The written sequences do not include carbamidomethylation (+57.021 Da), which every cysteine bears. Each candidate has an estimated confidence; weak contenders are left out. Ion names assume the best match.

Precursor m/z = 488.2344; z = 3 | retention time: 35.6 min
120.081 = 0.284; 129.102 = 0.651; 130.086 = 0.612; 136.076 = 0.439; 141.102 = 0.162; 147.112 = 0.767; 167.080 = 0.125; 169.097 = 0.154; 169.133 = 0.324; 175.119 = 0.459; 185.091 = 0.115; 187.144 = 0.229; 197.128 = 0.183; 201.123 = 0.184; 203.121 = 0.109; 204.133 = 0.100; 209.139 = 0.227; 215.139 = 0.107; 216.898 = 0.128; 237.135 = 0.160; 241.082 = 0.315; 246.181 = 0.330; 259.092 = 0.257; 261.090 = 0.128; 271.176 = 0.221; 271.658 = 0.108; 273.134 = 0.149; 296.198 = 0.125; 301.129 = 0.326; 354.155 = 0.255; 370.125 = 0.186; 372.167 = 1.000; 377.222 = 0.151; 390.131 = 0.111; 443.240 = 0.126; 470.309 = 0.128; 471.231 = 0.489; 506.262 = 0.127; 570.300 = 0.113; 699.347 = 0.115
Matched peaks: 147.112 y1+ | 246.181 y2+ | 377.222 y3+ | 506.262 y4+ | 372.167 b3+ | 471.231 b4+ | 570.300 b5+ | 699.347 b6+ | 129.102 y1-H2O+ | 130.086 y1-NH3+ | 354.155 b3-H2O+ | 443.240 a4+ | 209.139 internal HV-CO | 237.135 internal HV | 241.082 internal EE-H2O | 259.092 internal EE | 261.090 internal EM | 273.134 internal YH-CO | 301.129 internal YH | 390.131 internal EEM | 136.076 Y immonium
What it could be:
- AYHVVEEEEMVK - high
Mods: none
Molecular formula: C64H99N15O22S
Calculated monoisotopic mass: 1461.6810 Da
Precursor error: +0.3 ppm
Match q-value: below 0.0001
Protein: tRNA/rRNA methyltransferase (PMI0401, B4EUY2)
Residues: 174-185
Organism: Proteus mirabilis
Order taken from the database: A1-H3

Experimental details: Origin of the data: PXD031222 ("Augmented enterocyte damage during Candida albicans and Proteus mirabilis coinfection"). The study covers Candida albicans and Proteus mirabilis HI4320. Sample details: strain: HI4320; medium: KBM cell culture medium; treatment: none (unconditioned medium); time: 5 h. Protease used: trypsin. Instrument: Q Exactive HF.